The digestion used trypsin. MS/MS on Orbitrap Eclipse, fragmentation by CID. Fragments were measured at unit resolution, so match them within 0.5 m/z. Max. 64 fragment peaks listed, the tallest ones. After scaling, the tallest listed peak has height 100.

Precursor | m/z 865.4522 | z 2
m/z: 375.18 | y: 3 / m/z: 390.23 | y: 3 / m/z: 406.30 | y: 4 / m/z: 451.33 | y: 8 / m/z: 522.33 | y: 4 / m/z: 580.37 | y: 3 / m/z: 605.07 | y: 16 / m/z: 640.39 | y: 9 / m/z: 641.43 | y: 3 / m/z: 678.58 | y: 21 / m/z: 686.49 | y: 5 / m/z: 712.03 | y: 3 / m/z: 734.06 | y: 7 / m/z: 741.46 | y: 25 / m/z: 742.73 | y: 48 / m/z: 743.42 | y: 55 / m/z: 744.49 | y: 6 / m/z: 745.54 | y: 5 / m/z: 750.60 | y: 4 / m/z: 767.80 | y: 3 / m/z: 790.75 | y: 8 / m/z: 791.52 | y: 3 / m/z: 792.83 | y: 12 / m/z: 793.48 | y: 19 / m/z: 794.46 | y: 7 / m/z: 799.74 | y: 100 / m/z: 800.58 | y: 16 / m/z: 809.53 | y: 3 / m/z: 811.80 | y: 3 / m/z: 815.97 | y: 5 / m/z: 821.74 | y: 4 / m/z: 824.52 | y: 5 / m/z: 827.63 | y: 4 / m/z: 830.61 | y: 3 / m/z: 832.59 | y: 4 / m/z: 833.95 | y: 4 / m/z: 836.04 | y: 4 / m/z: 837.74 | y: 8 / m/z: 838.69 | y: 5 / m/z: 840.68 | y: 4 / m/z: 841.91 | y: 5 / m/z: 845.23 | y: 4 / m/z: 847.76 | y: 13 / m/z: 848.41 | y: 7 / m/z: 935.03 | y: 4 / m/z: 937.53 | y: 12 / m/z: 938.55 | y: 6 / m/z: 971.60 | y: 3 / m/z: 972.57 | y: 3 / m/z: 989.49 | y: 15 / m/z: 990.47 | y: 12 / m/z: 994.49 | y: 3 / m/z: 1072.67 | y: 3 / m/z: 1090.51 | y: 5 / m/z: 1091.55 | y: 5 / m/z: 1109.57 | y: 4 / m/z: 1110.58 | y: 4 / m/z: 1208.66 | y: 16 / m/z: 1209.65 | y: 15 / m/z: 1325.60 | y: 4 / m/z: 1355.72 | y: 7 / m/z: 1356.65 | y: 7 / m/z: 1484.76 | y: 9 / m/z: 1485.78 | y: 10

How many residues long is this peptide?
Length: 13 residues.

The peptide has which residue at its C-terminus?
Asparagine (N)

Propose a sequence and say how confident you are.
#1 (+304.21)-TSFTPVGDVFELN [very strong, 99%]

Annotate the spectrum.
375.18: y3
522.33: y4
793.48: y7
989.49: y9
1090.51: y10
406.30: b1
640.39: b3
741.46: b4
937.53: b6
994.49: b7
1109.57: b8
1208.66: b9
1355.72: b10
1484.76: b11
972.57: y9-NH3
641.43: b3 isotope
794.46: y7 isotope
938.55: b6 isotope
990.47: y9 isotope
1209.65: b9 isotope
1356.65: b10 isotope
1485.78: b11 isotope

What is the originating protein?
Dolichyl-diphosphooligosaccharide--protein glycosyltransferase subunit 2 (RPN2, P04844), residues 323 to 335.

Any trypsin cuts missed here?
Missed sites: 0.